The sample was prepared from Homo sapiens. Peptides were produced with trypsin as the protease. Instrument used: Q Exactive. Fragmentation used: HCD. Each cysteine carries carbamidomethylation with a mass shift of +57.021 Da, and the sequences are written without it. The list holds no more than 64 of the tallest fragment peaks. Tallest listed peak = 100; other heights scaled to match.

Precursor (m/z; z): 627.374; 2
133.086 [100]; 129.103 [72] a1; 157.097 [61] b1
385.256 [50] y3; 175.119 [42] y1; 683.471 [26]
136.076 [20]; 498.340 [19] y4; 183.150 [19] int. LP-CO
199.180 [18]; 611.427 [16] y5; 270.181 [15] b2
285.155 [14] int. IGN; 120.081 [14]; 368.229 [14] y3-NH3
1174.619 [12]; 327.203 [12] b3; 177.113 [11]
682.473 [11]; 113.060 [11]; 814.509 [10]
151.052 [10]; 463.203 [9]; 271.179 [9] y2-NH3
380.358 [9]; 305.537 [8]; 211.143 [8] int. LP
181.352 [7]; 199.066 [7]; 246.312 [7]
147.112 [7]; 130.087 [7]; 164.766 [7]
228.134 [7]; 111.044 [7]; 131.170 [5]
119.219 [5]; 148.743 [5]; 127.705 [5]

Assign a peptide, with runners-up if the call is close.
1. (carb)-LIGNMALLPIR - high

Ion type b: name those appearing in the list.
b1, b2 and b3.

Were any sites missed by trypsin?
There are none.

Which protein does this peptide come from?
Actin-related protein 2/3 complex subunit 3 (ARPC3, O15145), residues 15 to 25.

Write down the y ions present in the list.
y1, y3, y4 and y5.